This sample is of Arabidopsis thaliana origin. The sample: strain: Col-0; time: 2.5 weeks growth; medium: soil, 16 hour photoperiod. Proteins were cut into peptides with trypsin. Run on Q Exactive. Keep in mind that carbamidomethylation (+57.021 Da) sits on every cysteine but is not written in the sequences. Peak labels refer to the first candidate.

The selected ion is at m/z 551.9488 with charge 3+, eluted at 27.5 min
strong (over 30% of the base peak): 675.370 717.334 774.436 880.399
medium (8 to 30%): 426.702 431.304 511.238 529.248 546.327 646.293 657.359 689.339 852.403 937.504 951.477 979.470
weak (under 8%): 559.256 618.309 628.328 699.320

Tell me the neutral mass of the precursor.
Evaluating 3 × (m/z − 1.00728) gives 1652.825 Da.

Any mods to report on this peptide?
No, none.

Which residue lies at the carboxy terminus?
Lysine, written K.

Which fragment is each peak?
431.30 [y4]; 546.33 [y5]; 675.37 [y6]; 774.44 [y7]; 937.50 [y8]; 559.26 [b4]; 646.29 [b5]; 717.33 [b6]; 880.40 [b7]; 979.47 [b8]; 657.36 [y6-H2O]; 699.32 [b6-H2O]; 689.34 [a6]; 852.40 [a7]; 951.48 [a8]

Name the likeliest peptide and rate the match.
#1 SERWSAYVEDGKVK (prob. 99%)

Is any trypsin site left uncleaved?
2 left uncut: after R3 and K12.

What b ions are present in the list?
b4, b5, b6, b7 and b8.

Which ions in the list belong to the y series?
y4, y5, y6, y7 and y8.

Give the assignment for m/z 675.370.
At m/z 675.370: y6, corresponding to the last 6 residues (EDGKVK), charge 1+.